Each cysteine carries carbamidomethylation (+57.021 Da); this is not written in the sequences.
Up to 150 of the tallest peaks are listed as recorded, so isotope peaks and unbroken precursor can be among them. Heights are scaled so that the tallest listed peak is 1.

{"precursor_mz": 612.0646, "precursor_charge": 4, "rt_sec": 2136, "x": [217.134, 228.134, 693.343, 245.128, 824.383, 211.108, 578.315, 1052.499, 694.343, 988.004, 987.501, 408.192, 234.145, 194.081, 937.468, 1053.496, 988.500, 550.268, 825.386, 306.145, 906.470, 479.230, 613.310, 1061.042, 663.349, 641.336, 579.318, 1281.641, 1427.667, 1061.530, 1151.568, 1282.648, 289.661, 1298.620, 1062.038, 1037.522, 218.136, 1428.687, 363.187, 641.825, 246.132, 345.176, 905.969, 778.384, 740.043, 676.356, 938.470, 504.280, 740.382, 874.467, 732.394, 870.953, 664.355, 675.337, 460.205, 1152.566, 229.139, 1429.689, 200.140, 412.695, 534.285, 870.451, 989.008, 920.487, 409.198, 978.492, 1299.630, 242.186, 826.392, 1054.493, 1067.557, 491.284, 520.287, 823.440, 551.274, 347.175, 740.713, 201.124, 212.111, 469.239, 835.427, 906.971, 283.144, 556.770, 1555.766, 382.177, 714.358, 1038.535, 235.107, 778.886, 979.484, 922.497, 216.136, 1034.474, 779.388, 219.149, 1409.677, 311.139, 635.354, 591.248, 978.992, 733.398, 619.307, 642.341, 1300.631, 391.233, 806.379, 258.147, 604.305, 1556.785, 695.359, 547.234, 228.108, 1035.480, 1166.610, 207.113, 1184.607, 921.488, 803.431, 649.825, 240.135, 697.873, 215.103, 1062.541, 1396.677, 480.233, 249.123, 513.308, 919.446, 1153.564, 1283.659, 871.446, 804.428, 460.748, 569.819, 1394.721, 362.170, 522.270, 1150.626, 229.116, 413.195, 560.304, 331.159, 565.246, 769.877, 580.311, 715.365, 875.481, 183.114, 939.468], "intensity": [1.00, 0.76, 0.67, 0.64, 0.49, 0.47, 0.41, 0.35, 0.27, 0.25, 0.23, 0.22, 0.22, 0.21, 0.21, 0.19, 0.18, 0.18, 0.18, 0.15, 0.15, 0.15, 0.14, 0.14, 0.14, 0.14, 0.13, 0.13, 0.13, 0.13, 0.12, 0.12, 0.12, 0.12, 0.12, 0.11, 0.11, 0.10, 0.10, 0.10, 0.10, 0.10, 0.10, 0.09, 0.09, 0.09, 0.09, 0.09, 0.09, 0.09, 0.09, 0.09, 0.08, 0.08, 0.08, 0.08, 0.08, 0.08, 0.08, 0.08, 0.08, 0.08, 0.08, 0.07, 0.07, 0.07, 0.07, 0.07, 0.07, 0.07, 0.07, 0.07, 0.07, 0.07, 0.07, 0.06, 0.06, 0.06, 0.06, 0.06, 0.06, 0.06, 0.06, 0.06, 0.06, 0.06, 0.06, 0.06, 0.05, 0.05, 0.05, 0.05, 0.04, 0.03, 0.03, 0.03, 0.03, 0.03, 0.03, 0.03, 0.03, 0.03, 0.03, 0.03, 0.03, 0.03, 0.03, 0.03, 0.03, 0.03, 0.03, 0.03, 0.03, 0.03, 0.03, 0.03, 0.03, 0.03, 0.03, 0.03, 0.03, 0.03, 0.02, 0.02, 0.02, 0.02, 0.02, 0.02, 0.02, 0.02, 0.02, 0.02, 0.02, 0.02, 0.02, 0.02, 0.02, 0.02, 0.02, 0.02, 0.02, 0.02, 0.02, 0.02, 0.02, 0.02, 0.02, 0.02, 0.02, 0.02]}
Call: VQPFYAALKEFVDLMN[Deamidated]SKESK, 99%
Modified residues: deamidation on N16; Mass error: -0.2 ppm; Share of listed intensity explained: 79%; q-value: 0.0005; Species: Homo sapiens; Observed mass: 2444.229 Da
Assignments: 200.140 a2, 201.124 int DL-CO, 207.113 int YA-CO, 211.108 b2-NH3, 212.111 b2-NH3 M+1, 215.103 int VD, 216.136 y2-H2O, 217.134 int PF-CO, 218.136 int PF-CO M+1, 228.134 b2, 229.116 int DL, 229.139 b2 M+1, 234.145 y2, 235.107 int YA, 240.135 int KE-H2O, 242.186 int LK, 245.128 int PF, 246.132 int PF M+1, 258.147 int KE, 283.144 int FY-CO, 289.661 y5^2+, 306.145 int YAA, 311.139 int FY, 331.159 int N[Deamidated]SK, 345.176 y3-H2O, 347.175 y6^2+, 362.170 int FVD, 363.187 y3, 382.177 int FYA, 408.192 int PFY, 409.198 int PFY M+1, 412.695 y7^2+, 413.195 y7^2+ M+1, 460.205 int N[Deamidated]SKE, 469.239 y8^2+, 479.230 int PFYA, 480.233 int PFYA M+1, 491.284 y4, 504.280 int KEFV, 550.268 int PFYAA, 551.274 int PFYAA M+1, 560.304 y5-H2O, 578.315 y5, 579.318 y5 M+1, 649.825 y11^2+, 663.349 int PFYAAL, 664.355 int PFYAAL M+1, 675.337 y6-H2O, 693.343 y6, 694.343 y6 M+1, 740.043 y19^3+, 740.382 y19^3+ M+1, 740.713 y19^3+ M+2, 769.877 y13-NH3^2+, 778.384 y13^2+, 778.886 y13^2+ M+1, 779.388 y13^2+ M+2, 806.379 y7-H2O, 824.383 y7, 825.386 y7 M+1, 826.392 y7 M+2, 870.451 y15^2+, 870.953 y15^2+ M+1, 905.969 y16^2+, 906.470 y16^2+ M+1, 906.971 y16^2+ M+2, 919.446 y8-H2O, 937.468 y8, 938.470 y8 M+1, 939.468 y8 M+2, 978.492 y17-H2O^2+, 978.992 y17-H2O^2+ M+1, 987.501 y17^2+, 988.004 y17^2+ M+1, 988.500 y17^2+ M+2, 989.008 y17^2+ M+3, 1034.474 y9-H2O, 1035.480 y9-H2O M+1, 1052.499 y9, 1053.496 y9 M+1, 1054.493 y9 M+2, 1061.042 y18^2+, 1151.568 y10, 1152.566 y10 M+1, 1153.564 y10 M+2, 1298.620 y11, 1299.630 y11 M+1, 1300.631 y11 M+2, 1409.677 y12-H2O, 1427.667 y12, 1555.766 y13

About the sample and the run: Source organism: Homo sapiens. The study tests whether BBOX1, a carnitine-synthesis hydroxylase that is underexpressed in clear cell renal cell carcinoma, acts as a tumor suppressor. HA-tag immunoprecipitation followed by mass spectrometry was run on xenograft tumors grown from ccRCC cells with or without BBOX1 expression, to find BBOX1 binding partners. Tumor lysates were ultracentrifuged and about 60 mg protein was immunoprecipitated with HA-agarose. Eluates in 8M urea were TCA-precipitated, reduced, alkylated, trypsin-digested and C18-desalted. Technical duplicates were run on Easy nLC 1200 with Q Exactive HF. Experimental condition: material: cell-derived xenograft tumor; extract: HA-agarose immunoprecipitate, tryptic digest. Proteins were proteolysed with trypsin. Instrument: Q Exactive HF; fragmentation: HCD.